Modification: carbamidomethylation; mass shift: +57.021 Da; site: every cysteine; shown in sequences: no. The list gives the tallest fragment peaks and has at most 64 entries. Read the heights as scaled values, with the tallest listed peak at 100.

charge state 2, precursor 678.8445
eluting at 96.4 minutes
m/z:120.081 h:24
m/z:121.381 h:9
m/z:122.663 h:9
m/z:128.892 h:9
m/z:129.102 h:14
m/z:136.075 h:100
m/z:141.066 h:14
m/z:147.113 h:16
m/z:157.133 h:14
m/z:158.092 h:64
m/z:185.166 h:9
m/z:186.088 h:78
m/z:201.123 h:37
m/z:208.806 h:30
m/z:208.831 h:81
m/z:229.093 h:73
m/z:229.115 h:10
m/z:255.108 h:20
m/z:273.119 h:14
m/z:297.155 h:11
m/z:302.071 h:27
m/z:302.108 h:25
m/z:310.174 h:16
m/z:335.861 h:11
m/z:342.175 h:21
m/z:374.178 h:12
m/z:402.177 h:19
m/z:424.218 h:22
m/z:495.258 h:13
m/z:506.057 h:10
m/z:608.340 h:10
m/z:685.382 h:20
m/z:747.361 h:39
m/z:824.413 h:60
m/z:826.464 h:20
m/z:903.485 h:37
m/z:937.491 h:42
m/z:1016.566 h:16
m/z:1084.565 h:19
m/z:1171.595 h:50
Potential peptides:
1. NASFLSELANYK - 0.99
Mods: none
Formula: C61H93N15O20
Calculated monoisotopic mass: 1355.6721 Da
Precursor error: +1.7 ppm
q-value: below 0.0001
Residues whose order the peaks leave open: N1-A2, S6-E7
Explained peaks: [(147.113, "y1"), (310.174, "y2"), (424.218, "y3"), (495.258, "y4"), (608.340, "y5"), (824.413, "y7"), (937.491, "y8"), (1084.565, "y9"), (1171.595, "y10"), (186.088, "b2"), (273.119, "b3"), (129.102, "y1-H2O"), (255.108, "b3-H2O"), (402.177, "b4-H2O"), (158.092, "a2"), (201.123, "int(LS)"), (120.081, "imm. F"), (136.075, "imm. Y")]

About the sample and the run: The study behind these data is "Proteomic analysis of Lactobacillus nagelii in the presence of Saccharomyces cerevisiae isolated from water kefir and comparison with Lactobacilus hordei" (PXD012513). The proteins had been digested by trypsin. Data were collected with HCD fragmentation on Q Exactive HF.